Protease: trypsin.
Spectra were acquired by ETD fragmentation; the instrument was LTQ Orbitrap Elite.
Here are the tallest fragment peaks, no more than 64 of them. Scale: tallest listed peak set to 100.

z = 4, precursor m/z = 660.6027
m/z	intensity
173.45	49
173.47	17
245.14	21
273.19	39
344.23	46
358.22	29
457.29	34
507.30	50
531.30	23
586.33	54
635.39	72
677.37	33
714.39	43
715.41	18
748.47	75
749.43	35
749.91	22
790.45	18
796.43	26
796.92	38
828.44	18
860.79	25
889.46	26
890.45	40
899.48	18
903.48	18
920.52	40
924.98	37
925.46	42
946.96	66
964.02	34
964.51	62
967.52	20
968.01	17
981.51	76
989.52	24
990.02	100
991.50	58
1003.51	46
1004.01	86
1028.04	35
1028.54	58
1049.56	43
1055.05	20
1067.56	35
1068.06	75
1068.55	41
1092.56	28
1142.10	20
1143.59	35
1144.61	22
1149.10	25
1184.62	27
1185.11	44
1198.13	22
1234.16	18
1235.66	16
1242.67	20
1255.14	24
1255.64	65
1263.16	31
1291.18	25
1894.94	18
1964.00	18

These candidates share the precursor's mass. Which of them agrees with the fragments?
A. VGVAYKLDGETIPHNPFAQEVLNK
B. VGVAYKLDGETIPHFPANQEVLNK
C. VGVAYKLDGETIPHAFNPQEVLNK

B - VGVAYKLDGETIPHFPANQEVLNK. Matched c and z ions: 26 for A, 28 for B and 26 for C.

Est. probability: 0.99
Annotation: z2 (245.14); c3 (273.19); c4 (344.23); z3 (358.22); z4 (457.29); c5 (507.30); z5 (586.33); c6 (635.39); z6 (714.39); z6+H (715.41); c7 (748.47); z14^2 (796.43); z14^2 iso1 (796.92); z7 (828.44); z16^2 (889.46); z8 (899.48); c9 (920.52); z17^2 (946.96); c18^2 (964.02); z18^2 (1003.51); z18^2 iso1 (1004.01); c19^2 (1028.04); c19^2 iso1 (1028.54); c10 (1049.56); z19^2 (1067.56); z19^2 iso1 (1068.06); c20^2 (1092.56); c21^2 (1142.10); z10 (1143.59); z10+H (1144.61); z20^2 (1149.10); z21^2 (1184.62); z21^2 iso1 (1185.11); z22^2 (1234.16); c23^2 (1255.64)